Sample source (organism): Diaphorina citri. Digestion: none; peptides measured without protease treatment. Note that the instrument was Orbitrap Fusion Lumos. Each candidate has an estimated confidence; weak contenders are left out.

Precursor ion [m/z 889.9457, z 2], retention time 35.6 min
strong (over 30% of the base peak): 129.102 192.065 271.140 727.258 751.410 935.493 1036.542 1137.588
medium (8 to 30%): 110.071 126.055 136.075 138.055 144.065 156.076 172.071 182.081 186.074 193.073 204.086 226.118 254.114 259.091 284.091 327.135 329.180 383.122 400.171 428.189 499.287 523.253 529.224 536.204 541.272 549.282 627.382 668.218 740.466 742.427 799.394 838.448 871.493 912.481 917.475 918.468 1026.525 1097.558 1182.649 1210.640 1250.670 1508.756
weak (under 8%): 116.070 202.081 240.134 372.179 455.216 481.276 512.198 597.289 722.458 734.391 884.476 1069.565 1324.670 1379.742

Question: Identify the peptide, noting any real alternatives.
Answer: {"NGVEELTTPSPILTNGH": 0.99}

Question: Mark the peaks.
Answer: {"935.493": "y9", "271.140": "b3", "1137.588": "y11", "751.410": "y7", "1036.542": "y10", "541.272": "y5", "428.189": "y4", "172.071": "b2", "1250.670": "y12", "529.224": "b5", "918.468": "y9-NH3", "259.091": "EE internal", "917.475": "y9-H2O", "156.076": "y1", "110.071": "immonium H", "838.448": "y8", "254.114": "b3-NH3", "329.180": "LTN internal", "1508.756": "y14", "512.198": "b5-NH3", "372.179": "EEL internal"}

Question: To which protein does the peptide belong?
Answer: Proteoglycan 4 (LOC103512155, A0A3Q0IZ37), residues 892 to 908.